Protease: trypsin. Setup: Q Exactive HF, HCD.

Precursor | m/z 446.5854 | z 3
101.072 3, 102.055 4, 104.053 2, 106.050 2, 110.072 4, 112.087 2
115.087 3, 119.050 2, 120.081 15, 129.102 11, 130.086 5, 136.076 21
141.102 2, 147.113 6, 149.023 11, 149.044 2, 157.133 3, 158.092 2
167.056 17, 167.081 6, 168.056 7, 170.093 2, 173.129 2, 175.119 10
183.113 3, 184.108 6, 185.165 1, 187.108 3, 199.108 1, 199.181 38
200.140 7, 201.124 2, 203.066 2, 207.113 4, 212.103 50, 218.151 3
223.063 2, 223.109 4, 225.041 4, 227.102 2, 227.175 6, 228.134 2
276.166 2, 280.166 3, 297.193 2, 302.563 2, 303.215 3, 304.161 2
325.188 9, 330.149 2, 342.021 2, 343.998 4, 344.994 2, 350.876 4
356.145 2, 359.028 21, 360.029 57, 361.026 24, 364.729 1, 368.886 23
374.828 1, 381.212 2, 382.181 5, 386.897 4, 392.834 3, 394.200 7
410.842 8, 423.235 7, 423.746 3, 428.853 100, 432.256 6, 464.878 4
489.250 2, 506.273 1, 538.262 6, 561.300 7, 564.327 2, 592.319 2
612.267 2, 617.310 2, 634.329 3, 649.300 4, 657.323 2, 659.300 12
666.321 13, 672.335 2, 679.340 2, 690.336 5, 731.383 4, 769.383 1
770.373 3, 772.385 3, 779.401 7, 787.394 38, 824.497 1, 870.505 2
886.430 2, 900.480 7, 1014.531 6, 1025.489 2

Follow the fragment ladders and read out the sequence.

The precursor ion (m/z 446.5854, charge 3+) has a neutral mass of 1336.734 Da.

y series (read from the C-terminus; start 19.018, water plus a proton):
y1 147.113: +128.095 = K
y2 303.215: +156.102 = R
y3 432.256: +129.041 = E
y4 561.300: +129.044 = E
y5 690.336: +129.036 = E
y6 787.394: +97.058 = P
y7 900.480: +113.086 = L/I
y8 1014.531: +114.051 = N
Intact peptide (MH+) less the final y ion: 323.21 = an unread stretch

From these steps alone: [gap 323.21]NLPEEERK. Any L could be I.

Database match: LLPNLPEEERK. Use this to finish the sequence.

LLP weighs 323.221, for the gap of 323.21.
Calculated mass 1336.735 Da; observed 1336.734 Da.

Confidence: 99%
Peaks accounted for: imm(E) at 102.055 | imm(R-NH3) at 112.087 | y1-H2O at 129.102 | y1-NH3 at 130.086 | y1 at 147.113 | a2 at 199.181 | b2 at 227.175 | y2 at 303.215 | y6++ at 394.200 | y3 at 432.256 | y4 at 561.300 | y5-H2O at 672.335 | y5 at 690.336 | y6-H2O at 769.383 | y6-NH3 at 770.373 | y6 at 787.394 | y7 at 900.480 | y8 at 1014.531